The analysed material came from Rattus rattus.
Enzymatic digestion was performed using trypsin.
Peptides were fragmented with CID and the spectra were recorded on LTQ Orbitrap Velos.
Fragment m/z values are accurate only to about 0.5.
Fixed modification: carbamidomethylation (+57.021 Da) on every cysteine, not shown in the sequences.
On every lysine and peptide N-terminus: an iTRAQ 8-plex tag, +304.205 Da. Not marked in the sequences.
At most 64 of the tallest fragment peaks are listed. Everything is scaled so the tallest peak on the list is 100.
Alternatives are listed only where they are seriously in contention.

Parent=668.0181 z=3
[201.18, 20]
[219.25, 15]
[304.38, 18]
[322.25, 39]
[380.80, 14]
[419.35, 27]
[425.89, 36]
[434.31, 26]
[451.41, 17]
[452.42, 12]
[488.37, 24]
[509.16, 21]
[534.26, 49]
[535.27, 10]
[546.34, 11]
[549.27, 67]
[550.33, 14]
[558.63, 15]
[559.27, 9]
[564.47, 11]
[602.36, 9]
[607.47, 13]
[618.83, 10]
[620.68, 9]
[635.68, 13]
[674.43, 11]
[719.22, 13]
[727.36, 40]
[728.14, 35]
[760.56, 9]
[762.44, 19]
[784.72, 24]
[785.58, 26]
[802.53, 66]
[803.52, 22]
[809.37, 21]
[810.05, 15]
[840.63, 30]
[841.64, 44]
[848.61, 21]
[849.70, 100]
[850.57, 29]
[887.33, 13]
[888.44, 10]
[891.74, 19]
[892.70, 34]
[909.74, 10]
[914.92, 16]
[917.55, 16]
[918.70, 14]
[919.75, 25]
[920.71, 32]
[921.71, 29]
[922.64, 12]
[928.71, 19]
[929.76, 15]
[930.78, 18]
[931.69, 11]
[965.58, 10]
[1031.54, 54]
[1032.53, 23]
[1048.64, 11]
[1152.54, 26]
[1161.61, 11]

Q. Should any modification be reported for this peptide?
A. Nope.

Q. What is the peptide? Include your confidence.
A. {"EDVNFQDNEKR": "99%"}

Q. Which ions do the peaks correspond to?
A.
y2++: 304.38
y4++: 425.89
b1+: 434.31
b2+: 549.27
b2+ 13C: 550.33
y2+: 607.47
y9++: 727.36
b4+: 762.44
b10++: 914.92
y5+: 965.58
b7+: 1152.54

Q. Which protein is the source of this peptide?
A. Ankyrin repeat domain 28 (Ankrd28, A0A8I6APS9, Rattus norvegicus), residues 57 to 67.